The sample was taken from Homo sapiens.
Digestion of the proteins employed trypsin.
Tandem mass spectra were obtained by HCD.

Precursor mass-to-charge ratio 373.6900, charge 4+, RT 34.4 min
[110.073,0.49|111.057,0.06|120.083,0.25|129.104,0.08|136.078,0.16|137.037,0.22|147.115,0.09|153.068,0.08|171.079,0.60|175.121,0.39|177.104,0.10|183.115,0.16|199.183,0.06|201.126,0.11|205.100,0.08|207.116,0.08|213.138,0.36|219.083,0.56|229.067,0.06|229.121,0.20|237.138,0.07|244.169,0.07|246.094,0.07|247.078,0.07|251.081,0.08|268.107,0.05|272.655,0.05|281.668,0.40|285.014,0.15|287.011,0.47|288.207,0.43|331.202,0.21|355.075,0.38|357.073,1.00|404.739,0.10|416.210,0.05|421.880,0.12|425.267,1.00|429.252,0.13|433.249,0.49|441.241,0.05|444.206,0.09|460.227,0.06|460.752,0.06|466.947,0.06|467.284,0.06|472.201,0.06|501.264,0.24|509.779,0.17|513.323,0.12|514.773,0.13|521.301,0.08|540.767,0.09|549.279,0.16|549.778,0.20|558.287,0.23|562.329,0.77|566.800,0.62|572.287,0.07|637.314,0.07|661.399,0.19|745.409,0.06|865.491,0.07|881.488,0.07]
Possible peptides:
1) LDM[Oxidation]NHGFVHHIR, probability 98%
Molecular formula: C65H98N22O17S | Theoretical neutral mass: 1490.7201 Da | Matched intensity: 44% | Bonds covered: 9 of 11 | Source protein: UPF0561 protein C2orf68 (C2orf68, Q2NKX9) | Protein positions: 19-30 | Residues the ladder does not order: M3-H5
Matched peaks:
mz,ion
175.121,y1
288.207,y2
425.267,y3
213.138,y3++
562.329,y4
281.668,y4++
661.399,y5
331.202,y5++
404.739,y6++
865.491,y7
433.249,y7++
421.880,y10+++
460.227,y11+++
229.121,b2
201.126,a2
177.104,internal-GF-CO
205.100,internal-GF
237.138,internal-VH
110.073,imm H
120.083,imm F